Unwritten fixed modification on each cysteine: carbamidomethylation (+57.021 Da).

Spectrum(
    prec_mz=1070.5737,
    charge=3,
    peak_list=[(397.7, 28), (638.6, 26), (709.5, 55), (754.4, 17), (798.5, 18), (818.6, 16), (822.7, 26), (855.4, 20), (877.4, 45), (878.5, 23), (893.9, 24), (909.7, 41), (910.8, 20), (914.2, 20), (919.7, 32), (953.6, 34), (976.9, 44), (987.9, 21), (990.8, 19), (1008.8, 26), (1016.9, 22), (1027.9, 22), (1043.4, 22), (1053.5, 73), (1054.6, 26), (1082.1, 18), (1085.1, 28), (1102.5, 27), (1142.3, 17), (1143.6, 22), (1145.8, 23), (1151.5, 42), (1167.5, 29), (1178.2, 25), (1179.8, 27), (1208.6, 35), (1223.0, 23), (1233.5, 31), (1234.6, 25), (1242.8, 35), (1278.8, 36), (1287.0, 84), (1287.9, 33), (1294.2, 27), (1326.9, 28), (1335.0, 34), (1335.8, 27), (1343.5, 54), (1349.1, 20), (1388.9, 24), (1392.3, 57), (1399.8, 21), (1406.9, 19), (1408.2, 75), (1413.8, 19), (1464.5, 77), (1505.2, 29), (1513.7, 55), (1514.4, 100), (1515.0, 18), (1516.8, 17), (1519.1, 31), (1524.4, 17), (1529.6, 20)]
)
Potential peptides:
#1 HNIVISNVPSYSPETIAEYSVSIALQLVR[Label:13C(6)15N(4)] - 0.90
Modified residues: a heavy SILAC label on R29 | Molecular formula: C138[13C]6H231N33[15N]4O45 | Monoisotopic mass: 3208.7007 Da | Mass error: -0.5 ppm | Intensity explained: 29% | Bond coverage: 9 of 28 | Order not fixed by the main ion series: H1-V8, P9-E18, Y19-S20, Q26-V28
Explained peaks:
| m/z | ion |
|---|---|
| 1287.0 | b24^2+ |
| 1513.7 | b28^2+ |
| 709.5 | y6 |
| 1343.5 | b25^2+ |
| 877.4 | b8 |
| 976.9 | b18^2+ |
| 1151.5 | b21^2+ |
| 909.7 | y8 |
| 1167.5 | y21^2+ |
| 822.7 | y7 |
| 638.6 | y5 |
| 1008.8 | y9 |
| 878.5 | b8 isotope |
| 910.8 | y8 isotope |
| 1142.3 | b21-H2O^2+ |

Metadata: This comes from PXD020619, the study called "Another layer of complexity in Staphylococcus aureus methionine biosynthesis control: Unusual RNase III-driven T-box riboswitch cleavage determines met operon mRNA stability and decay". The sample under study is from Staphylococcus aureus subsp. aureus str. Newman. Sample details: strain: Newman; material: cells; medium: chemically defined medium without methionine; treatment: methionine addition after methionine deprivation; dose: 10 mM methionine. Digested with trypsin. Fragment m/z values are accurate only to about 0.5.